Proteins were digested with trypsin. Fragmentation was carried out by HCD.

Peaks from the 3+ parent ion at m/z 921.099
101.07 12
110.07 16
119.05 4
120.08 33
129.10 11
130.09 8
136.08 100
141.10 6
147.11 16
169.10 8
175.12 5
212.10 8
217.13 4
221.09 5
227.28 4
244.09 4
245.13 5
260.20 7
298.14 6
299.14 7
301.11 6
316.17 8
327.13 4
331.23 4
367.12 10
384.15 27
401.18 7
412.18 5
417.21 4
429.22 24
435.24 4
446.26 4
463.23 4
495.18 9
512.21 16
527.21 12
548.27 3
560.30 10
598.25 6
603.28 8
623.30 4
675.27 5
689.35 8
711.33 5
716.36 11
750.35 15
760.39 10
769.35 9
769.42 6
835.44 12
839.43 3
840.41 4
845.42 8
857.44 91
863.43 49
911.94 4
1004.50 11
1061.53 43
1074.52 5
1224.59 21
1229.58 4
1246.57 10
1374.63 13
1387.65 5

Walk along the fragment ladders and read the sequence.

The precursor ion at m/z 921.099 carries charge 3+, so its neutral mass is 2760.275 Da.

y series, C-terminal residue first, counted from water plus a proton (19.018):
y1 147.11: +128.09 = K
y2 260.20: +113.09 = L/I
y3 331.23: +71.03 = A
y4 446.26: +115.03 = D
y5 560.30: +114.04 = N
y6 689.35: +129.05 = E
y7 760.39: +71.04 = A
y8 857.44: +97.05 = P
y9 1004.50: +147.06 = F
y10 1061.53: +57.03 = G
y11 1224.59: +163.06 = Y
y12 1387.65: +163.06 = Y
Last y ion to whole peptide (MH+): 1373.63 = an unassigned stretch

We read the b series from the N-terminus, starting from a proton (1.007):
b2 245.13: +244.12 = possibly F + P, or L/I + M
b3 316.17: +71.04 = A
b4 463.23: +147.06 = F
b(n) 750.35: +287.12 = possibly T + W
b(n) 863.43: +113.08 = L/I
b(n) 1074.52: +211.09 = possibly N + P
b(n) 1246.57: +172.05 = possibly D + G
b(n) 1374.63: +128.06 = Q

So far the sequence reads [gap 244.12]AF[gap 287.12]L[gap 211.09][gap 172.05]QYYGFPAENDALK, with masses in place of the unread parts. Leu and Ile weigh the same, so both are written L.

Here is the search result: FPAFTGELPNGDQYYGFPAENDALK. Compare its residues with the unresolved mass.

Gap 244.12 -> FP (244.121)
Gap 287.12 -> TGE (287.112)
Gap 211.09 -> PN (211.096)
Gap 172.05 -> GD (172.048)
Calculated mass 2760.271 Da; observed 2760.275 Da.

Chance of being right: 99%
Fragment matches: imm(Q) (101.07) | imm(F) (120.08) | y1-H2O (129.10) | y1-NH3 (130.09) | imm(Y) (136.08) | int. PA-CO (141.10) | y1 (147.11) | int. PA (169.10) | int. PN (212.10) | a2 (217.13) | int. YG (221.09) | int. DQ (244.09) | b2 (245.13) | y2 (260.20) | int. PAE (298.14) | int. YY-CO (299.14) | int. GDQ (301.11) | b3 (316.17) | int. YY (327.13) | y3 (331.23) | int. PNGD (384.15) | int. PAEN (412.18) | int. PAFT (417.21) | y8(2+) (429.22) | a4 (435.24) | y4 (446.26) | b4 (463.23) | int. PNGDQ (512.21) | int. PAEND (527.21) | y5 (560.30) | int. PAENDA (598.25) | int. PAFTGE (603.28) | int. PNGDQY (675.27) | y6 (689.35) | b7 (750.35) | y7 (760.39) | a8 (835.44) | y8-H2O (839.43) | y8-NH3 (840.41) | b8-H2O (845.42) | y8 (857.44) | b8 (863.43) | y9 (1004.50) | y10 (1061.53) | b10 (1074.52) | y11 (1224.59) | b12 (1246.57) | b13 (1374.63) | y12 (1387.65)